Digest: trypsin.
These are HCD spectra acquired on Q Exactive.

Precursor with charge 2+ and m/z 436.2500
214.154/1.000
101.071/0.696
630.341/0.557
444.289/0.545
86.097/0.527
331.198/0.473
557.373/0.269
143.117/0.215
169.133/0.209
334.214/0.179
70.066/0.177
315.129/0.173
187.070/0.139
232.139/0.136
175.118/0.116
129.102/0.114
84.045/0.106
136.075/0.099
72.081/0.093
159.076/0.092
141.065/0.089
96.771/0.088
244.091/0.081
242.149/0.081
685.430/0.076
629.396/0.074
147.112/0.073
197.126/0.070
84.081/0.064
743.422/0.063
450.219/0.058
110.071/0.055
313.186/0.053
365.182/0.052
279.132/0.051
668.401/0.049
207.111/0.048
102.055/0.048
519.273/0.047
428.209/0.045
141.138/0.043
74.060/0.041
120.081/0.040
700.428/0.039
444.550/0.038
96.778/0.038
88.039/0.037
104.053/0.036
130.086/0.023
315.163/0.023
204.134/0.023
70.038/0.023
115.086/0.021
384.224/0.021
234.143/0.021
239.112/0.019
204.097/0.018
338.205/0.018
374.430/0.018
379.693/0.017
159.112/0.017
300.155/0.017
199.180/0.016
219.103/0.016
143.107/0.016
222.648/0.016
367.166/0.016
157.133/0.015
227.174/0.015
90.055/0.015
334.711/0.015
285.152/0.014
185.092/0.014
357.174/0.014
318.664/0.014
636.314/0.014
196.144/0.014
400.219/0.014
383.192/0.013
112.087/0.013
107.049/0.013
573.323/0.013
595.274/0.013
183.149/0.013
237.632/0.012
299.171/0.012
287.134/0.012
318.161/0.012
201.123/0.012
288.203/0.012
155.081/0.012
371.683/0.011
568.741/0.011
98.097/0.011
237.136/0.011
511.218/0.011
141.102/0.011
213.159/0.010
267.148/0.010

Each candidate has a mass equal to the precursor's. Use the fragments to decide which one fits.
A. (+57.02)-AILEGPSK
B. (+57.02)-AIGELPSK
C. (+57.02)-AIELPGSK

Result: B, (+57.02)-AIGELPSK.

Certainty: 85%
Ion assignments: immonium P 70.066 | immonium E-H2O 84.045 | immonium K-NH3 84.081 | immonium L/I 86.097 | a1 101.071 | immonium E 102.055 | y1-H2O 129.102 | y1-NH3 130.086 | y1 147.112 | internal-GE-CO 159.076 | internal-PS 185.092 | internal-GE 187.070 | a2 214.154 | y4^2+ 222.648 | y2 234.143 | b2 242.149 | b3 299.171 | internal-IGE 300.155 | y3-H2O 313.186 | y3 331.198 | a4 400.219 | b4 428.209 | y4 444.289 | y5 573.323 | y6 630.341 | y7 743.422